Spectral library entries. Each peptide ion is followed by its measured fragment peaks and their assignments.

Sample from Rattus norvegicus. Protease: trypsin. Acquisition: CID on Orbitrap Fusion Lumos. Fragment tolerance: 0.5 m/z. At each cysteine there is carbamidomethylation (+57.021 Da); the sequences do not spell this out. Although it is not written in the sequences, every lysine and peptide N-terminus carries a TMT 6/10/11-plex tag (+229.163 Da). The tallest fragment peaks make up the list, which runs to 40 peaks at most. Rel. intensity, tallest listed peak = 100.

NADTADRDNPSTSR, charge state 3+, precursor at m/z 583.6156
<peaks>
[375.18,7]
[466.82,34] y8^2
[496.17,8]
[529.22,6] y5-H2O
[530.25,54] b3
[531.24,6] b3 13C
[544.73,22] b8^2
[547.21,13] y5
[551.76,8]
[559.45,6]
[561.37,12]
[565.75,8]
[569.11,9]
[573.45,7]
[574.38,44]
[577.67,24] precursor-H2O^3
[601.72,11]
[610.40,100] y11^2
[661.25,24] y6
[662.26,5] y6 13C
[702.42,5] b5
[703.54,6] y13^2
[760.63,5]
[776.34,5] y7
[779.07,5]
[787.69,11] b13^2
[789.47,6]
[790.41,13]
[791.38,14]
[796.11,13]
[796.98,14]
[817.36,15] b6
[849.33,6]
[889.43,7]
[890.50,12]
[936.41,6]
[991.58,12]
[1007.47,12]
[1008.42,13]
[1009.44,23]
</peaks>
Match confidence: confident, 99%

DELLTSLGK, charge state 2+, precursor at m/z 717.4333
<peaks>
[376.17,41] y1
[433.30,22] y2
[463.24,34]
[474.32,19] b2
[587.36,22] b3
[633.44,24] y4
[661.87,21]
[679.73,19]
[684.23,19]
[686.35,19]
[688.40,21]
[690.92,21]
[692.64,18]
[694.49,20]
[695.87,83]
[696.67,31]
[699.45,29]
[700.42,42] b4
[701.42,23] b4 13C
[705.19,41]
[706.00,26]
[707.03,24]
[708.45,73] precursor-H2O^2
[734.49,31] y5
[765.68,27]
[786.51,24]
[794.71,23]
[795.84,100]
[796.54,24]
[801.53,26] b5
[825.30,22]
[831.07,75]
[844.55,21]
[857.21,21]
[869.26,19]
[875.11,22]
[883.36,32]
[888.06,39]
[903.65,19]
[1277.83,23]
</peaks>
Match confidence: confident, 99%